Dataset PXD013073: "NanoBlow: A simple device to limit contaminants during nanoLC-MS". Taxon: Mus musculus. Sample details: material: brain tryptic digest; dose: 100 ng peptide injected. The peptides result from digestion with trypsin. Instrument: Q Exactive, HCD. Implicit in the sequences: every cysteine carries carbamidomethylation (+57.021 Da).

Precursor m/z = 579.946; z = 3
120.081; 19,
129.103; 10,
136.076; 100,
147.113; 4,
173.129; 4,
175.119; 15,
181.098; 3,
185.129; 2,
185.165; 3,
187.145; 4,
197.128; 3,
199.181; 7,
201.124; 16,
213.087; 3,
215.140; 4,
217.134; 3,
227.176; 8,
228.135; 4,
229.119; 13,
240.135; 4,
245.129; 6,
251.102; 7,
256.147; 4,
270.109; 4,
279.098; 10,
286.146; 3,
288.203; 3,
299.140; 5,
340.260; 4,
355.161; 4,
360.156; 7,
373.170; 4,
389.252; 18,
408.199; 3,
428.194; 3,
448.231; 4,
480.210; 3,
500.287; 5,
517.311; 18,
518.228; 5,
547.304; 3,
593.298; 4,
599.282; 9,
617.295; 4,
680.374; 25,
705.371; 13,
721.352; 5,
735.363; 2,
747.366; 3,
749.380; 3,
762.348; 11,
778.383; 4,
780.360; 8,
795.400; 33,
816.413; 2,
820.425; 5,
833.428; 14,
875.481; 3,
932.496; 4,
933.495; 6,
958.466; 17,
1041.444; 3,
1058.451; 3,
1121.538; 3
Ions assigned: 175.119 is y1, 288.203 is y2, 389.252 is y3, 517.311 is y4, 680.374 is y5, 795.400 is y6, 958.466 is y7, 1121.538 is y8, 373.170 is b3, 617.295 is b5, 780.360 is b6, 1058.451 is b8, 500.287 is y4-NH3, 778.383 is y6-NH3, 240.135 is b2-H2O, 355.161 is b3-H2O, 599.282 is b5-H2O, 762.348 is b6-H2O, 187.145 is int. TL-CO, 197.128 is int. TL-H2O, 213.087 is int. DP, 215.140 is int. TL, 217.134 is int. PF-CO, 245.129 is int. PF, 251.102 is int. YD-CO, 279.098 is int. YD, 360.156 is int. DPF, 120.081 is immonium F, 136.076 is immonium Y
Rank 1: EKDPFYYDYQTLR, firm, 99%
Molecular formula: C81H112N18O25
Monoisotopic mass: 1736.8046 Da
Intensity explained: 66%
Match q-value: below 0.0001
Protein match: FXYD domain-containing ion transport regulator 6 (Fxyd6, Q9D164)
Residues: 25-37
Organism: Mus musculus
Precursor neutral mass: 1736.816 Da
Order not fixed by the main ion series: E1-D3, P4-F5